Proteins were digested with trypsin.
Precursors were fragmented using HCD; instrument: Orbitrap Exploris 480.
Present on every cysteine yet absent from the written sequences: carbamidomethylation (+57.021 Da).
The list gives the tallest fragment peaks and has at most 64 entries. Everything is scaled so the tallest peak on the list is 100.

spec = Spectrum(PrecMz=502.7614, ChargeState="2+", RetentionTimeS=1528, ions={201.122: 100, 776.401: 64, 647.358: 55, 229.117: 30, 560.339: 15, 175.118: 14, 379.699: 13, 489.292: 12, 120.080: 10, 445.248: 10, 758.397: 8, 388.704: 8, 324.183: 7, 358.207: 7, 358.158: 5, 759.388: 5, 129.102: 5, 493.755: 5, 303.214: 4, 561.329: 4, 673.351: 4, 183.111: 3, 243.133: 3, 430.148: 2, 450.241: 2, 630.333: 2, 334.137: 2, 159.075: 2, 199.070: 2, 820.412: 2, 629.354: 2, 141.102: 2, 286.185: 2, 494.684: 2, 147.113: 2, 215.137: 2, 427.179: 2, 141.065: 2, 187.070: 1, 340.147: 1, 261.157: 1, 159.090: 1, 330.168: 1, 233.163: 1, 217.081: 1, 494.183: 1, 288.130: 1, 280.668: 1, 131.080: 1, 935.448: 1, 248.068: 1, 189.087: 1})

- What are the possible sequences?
  * DLESAWKR (almost certain, 99%)

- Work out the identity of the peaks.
  201.122,a2+
776.401,y6+
647.358,y5+
229.117,b2+
175.118,y1+
379.699,y6-H2O++
489.292,y3+
445.248,y7++
758.397,y6-H2O+
388.704,y6++
324.183,y5++
358.158,b3+
493.755,precursor-H2O++
303.214,y2+
243.133,internal-LE
630.333,y5-NH3+
159.075,internal-SA
199.070,internal-ES-H2O
629.354,y5-H2O+
286.185,y2-NH3+
215.137,internal-LE-CO
427.179,b4-H2O+
141.065,internal-SA-H2O
340.147,b3-H2O+
159.090,immonium W
330.168,a3+
217.081,internal-ES
280.668,y4++
131.080,internal-SA-CO
189.087,internal-ES-CO

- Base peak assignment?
  That peak, m/z 201.122, is a2+: the first 2 residues (DL), charge 1+, minus CO.

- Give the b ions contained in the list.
  b2 and b3.

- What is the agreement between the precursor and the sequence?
  The m/z calculates to 502.7616, so the error is -0.4 ppm.

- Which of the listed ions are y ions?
  y1, y2, y3, y4, y5, y6 and y7.